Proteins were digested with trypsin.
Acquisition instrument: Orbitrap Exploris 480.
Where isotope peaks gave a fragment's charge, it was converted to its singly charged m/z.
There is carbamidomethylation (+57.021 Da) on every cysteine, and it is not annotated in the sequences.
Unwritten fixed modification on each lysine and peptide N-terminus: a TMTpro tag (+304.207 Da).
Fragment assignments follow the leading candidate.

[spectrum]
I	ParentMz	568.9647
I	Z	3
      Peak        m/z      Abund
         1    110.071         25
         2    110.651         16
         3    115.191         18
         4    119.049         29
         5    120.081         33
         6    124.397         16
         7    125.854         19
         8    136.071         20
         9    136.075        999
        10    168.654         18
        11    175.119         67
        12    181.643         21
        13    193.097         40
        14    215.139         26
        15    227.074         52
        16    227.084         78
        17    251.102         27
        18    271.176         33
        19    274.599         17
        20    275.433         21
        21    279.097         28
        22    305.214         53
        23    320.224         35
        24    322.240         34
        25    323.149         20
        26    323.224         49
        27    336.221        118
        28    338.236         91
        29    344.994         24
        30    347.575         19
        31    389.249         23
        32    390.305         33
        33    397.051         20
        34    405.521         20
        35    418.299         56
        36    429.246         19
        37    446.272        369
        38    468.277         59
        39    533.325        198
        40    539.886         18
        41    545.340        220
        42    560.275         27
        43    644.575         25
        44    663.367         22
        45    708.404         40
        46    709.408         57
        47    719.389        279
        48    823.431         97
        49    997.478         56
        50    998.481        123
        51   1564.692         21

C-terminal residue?
Residue: arginine (R).

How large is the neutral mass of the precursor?
First m/z − 1.00728, then × 3: 1703.872 Da.

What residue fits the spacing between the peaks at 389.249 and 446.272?
Difference 57.023, in line with glycine (G) (residue mass 57.021).

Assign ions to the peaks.
175.119 (y1), 389.249 (y3), 446.272 (y4), 545.340 (y5), 708.404 (y6), 823.431 (y7), 418.299 (b1), 533.325 (b2), 719.389 (b4), 997.478 (b6), 271.176 (y2-NH3), 429.246 (y4-NH3), 390.305 (a1), 215.139 (internal TI), 251.102 (internal YD-CO), 279.097 (internal YD), 136.075 (Imm-Y), 305.214 (intact tag)

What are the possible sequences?
LDEGYDYVGTIR
Match confidence: firm

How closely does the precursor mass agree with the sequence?
theoretical_mz=568.9636; error=+1.9 ppm.